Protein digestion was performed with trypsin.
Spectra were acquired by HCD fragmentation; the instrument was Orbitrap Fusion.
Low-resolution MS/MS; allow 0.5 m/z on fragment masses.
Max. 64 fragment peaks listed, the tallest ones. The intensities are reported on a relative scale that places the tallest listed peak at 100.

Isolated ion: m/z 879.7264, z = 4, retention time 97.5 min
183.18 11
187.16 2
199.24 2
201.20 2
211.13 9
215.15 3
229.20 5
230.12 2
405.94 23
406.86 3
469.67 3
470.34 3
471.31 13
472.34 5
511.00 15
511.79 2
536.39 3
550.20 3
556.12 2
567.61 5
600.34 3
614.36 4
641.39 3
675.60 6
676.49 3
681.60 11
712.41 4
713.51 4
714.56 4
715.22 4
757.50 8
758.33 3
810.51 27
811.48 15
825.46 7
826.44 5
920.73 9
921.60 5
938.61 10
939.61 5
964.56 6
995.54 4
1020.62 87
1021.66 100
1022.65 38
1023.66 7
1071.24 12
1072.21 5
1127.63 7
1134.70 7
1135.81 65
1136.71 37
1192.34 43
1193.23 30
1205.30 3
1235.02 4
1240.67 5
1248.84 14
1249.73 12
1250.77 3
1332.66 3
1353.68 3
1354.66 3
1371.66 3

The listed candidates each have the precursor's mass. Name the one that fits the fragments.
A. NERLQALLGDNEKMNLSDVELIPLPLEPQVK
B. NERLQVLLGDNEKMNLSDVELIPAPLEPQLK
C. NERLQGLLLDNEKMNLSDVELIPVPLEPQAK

A, sequence NERLQALLGDNEKMNLSDVELIPLPLEPQVK.

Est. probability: 0.99
Labelled peaks: 229.20 y2-NH3, 405.94 y7 2+, 471.31 y4, 472.34 y4 isotope, 511.00 y9 2+, 600.34 y5, 641.39 b5, 681.60 b18 3+, 712.41 b6, 810.51 y7, 811.48 y7 isotope, 825.46 b7, 826.44 b7 isotope, 920.73 b16 2+, 938.61 b8, 939.61 b8 isotope, 995.54 b9, 1020.62 y9, 1021.66 b18 2+, 1071.24 b19 2+, 1135.81 b20 2+, 1192.34 b21 2+, 1248.84 b22 2+